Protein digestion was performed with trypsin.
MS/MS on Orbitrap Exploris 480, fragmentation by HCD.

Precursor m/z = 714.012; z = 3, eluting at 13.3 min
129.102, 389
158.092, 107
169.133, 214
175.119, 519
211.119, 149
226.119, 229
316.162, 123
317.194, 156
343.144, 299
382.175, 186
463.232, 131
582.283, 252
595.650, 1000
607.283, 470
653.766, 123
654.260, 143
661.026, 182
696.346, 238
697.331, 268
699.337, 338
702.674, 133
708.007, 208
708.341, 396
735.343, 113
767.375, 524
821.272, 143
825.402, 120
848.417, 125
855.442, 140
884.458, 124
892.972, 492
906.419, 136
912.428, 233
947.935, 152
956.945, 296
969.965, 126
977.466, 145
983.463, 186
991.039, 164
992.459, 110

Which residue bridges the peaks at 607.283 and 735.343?
The step is 128.060; glutamine (Q) has residue mass 128.059 and matches it.

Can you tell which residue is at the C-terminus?
The residue is arginine (R).

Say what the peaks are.
175.119: y(1)+
317.194: y(3)+
582.283: y(10)++
767.375: y(13)++
906.419: y(15)++
956.945: y(16)++
607.283: b(5)+
735.343: b(6)+
848.417: b(7)+
977.466: b(8)+
912.428: b(15)++
947.935: b(16)++
983.463: b(17)++
158.092: y(1)-NH3+
211.119: b(2)-NH3+
708.007: p-H2O+++
708.341: p-NH3+++

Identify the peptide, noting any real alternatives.
ARTYDQIETTRQCQEAAR [secure, 99%]

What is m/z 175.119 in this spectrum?
That peak, m/z 175.119, is y(1)+: the last residue (R), charge 1+.

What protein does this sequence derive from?
Aminoglycoside phosphotransferase domain-containing protein (Amuc_0030, B2UL88), residues 118 to 135.

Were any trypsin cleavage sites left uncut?
Cleavage was missed after R2 and R11, for a total of 2.